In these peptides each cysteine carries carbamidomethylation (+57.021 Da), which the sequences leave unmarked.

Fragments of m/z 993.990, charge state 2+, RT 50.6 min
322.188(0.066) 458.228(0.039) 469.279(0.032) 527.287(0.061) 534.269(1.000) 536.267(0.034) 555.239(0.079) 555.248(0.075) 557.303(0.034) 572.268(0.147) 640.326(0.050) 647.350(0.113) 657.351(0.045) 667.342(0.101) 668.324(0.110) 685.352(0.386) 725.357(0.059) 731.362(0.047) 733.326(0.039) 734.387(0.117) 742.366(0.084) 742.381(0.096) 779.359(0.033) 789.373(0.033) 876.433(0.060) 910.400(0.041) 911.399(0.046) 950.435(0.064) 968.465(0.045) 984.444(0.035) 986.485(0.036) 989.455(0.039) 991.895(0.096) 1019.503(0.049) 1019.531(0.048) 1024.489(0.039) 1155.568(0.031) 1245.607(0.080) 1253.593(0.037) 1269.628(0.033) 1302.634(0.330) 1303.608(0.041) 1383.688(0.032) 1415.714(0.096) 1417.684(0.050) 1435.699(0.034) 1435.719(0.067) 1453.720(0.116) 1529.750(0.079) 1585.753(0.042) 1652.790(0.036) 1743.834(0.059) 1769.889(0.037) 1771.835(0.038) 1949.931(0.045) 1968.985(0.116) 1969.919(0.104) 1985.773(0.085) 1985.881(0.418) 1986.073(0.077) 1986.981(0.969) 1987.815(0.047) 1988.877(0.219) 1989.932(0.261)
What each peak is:
y2+: 322.19
y4+: 534.27
y5+: 647.35
y6+: 734.39
y9+: 1019.50
y11+: 1245.61
y12+: 1302.63
y13+: 1415.71
y14+: 1529.75
b4+: 458.23
b5+: 572.27
b6+: 685.35
b7+: 742.37
b9+: 968.47
b12+: 1253.59
b14+: 1453.72
b5-NH3+: 555.24
b6-H2O+: 667.34
b6-NH3+: 668.32
b7-NH3+: 725.36
b14-H2O+: 1435.70
precursor+: 1986.98
internal LQNL: 469.28
Likeliest peptide: SELQNLGPEGDLSIPDFR
Confidence in the match: confident
Mods: none; Elemental formula: C86H135N23O31; Share of listed intensity explained: 59%; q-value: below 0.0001; Order not fixed by the main ion series: S1-Q4, P8-E9, G10-L12, P15-D16, F17-R18

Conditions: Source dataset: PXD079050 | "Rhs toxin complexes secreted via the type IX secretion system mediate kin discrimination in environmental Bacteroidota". Organism(s): Chryseobacterium nematophagum. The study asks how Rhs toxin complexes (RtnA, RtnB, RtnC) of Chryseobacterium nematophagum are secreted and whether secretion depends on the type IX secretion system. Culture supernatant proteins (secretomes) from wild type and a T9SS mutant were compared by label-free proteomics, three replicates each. The sample: material: culture supernatant (secreted proteins); time: overnight culture; extract: TCA precipitation. Protein digestion was performed with trypsin. Acquired on timsTOF HT.